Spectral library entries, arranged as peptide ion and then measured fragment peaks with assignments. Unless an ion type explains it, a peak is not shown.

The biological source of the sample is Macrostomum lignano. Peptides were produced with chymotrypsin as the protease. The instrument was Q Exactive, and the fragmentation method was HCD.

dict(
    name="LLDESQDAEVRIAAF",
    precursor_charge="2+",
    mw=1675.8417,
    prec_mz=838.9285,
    ms2=[(101.071,10,"imm Q"),(102.055,8,"imm E"),(120.081,55,"imm F"),(166.087,32,"y(1)"),(199.071,9,"int ES-18"),(199.181,100,"a(2)"),(201.123,10,"int LD-28"),(216.098,19,"int SQ"),(217.082,12,"int ES"),(227.175,34,"b(2)"),(229.118,12,"int LD"),(237.124,10,"y(2)"),(244.093,7,"int QD"),(245.077,24,"int DE"),(314.099,7,"int DES-18"),(331.125,6,"int SQD"),(332.108,14,"int DES"),(342.202,28,"b(3)"),(358.161,9,"int LDE"),(577.347,17,"y(5)"),(676.414,17,"y(6)"),(805.455,8,"y(7)"),(876.496,20,"y(8)"),(991.519,18,"y(9)"),(1119.578,12,"y(10)"),(1206.609,14,"y(11)"),(1450.677,9,"y(13)")]
)
Confidence: 0.99

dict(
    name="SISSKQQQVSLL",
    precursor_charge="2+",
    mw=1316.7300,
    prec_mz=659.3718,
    ms2=[(101.071,4,"imm Q"),(132.102,3,"y(1)"),(173.129,100,"a(2)"),(183.113,1,"b(2)-18"),(187.108,1,"int VS"),(201.123,33,"b(2)"),(216.134,2,"int SK"),(245.186,12,"y(2)"),(257.124,2,"int QQ"),(270.145,1,"b(3)-18"),(288.155,3,"b(3)"),(303.165,2,"int SSK"),(332.217,1,"y(3)"),(357.177,1,"b(4)-18"),(444.233,3,"b(8)^2+"),(493.768,1,"b(9)^2+"),(528.276,1,"b(10)-18^2+"),(613.330,2,"b(6)-18"),(631.342,2,"b(6)"),(759.400,2,"b(7)"),(887.458,3,"b(8)"),(986.525,2,"b(9)"),(1117.618,1,"y(10)")]
)
Confidence: 0.99

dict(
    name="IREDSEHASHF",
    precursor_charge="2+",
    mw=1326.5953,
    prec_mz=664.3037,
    ms2=[(110.072,100,"imm H"),(120.081,4,"imm F"),(197.103,11,"int SH-28"),(225.098,21,"int SH"),(253.166,8,"b(2)-17"),(278.124,4,"int HAS-18"),(285.135,7,"y(2)-18"),(296.135,4,"int HAS"),(303.145,42,"y(2)"),(372.167,4,"y(3)-18"),(390.177,16,"y(3)"),(434.201,16,"b(7)^2+"),(461.214,7,"y(4)"),(469.720,8,"b(8)^2+"),(504.232,8,"b(9)-18^2+"),(513.236,14,"b(9)^2+"),(514.263,10,"b(4)"),(572.759,8,"b(10)-18^2+"),(581.765,10,"b(10)^2+"),(598.274,4,"y(5)"),(655.299,6,"p-18^2+"),(730.336,9,"b(6)"),(839.397,5,"a(7)"),(867.398,9,"b(7)"),(910.435,6,"a(8)"),(938.433,11,"b(8)"),(1007.456,7,"b(9)-18"),(1025.462,12,"b(9)")]
)
Confidence: 0.99

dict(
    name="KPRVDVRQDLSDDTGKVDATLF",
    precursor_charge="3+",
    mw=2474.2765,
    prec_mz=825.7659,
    ms2=[(120.081,16,"imm F"),(166.087,12,"y(1)"),(270.108,22,"int DAT-18"),(279.170,30,"y(2)"),(286.140,8,"int VDA"),(288.119,18,"int DAT"),(401.203,6,"int DATL"),(547.807,31,"b(9)^2+"),(596.351,100,"b(5)"),(705.378,23,"b(12)^2+"),(762.892,40,"b(13)^2+"),(804.409,6,"b(14)-18^2+"),(819.763,9,"p-18^3+"),(841.926,39,"b(15)^2+"),(905.974,33,"b(16)^2+"),(940.475,20,"y(17)^2+"),(946.505,6,"b(17)-18^2+"),(947.006,8,"b(17)-18^2+ M+1"),(955.506,8,"b(17)^2+"),(1013.022,20,"b(18)^2+"),(1048.538,11,"b(19)^2+")]
)
Confidence: 0.99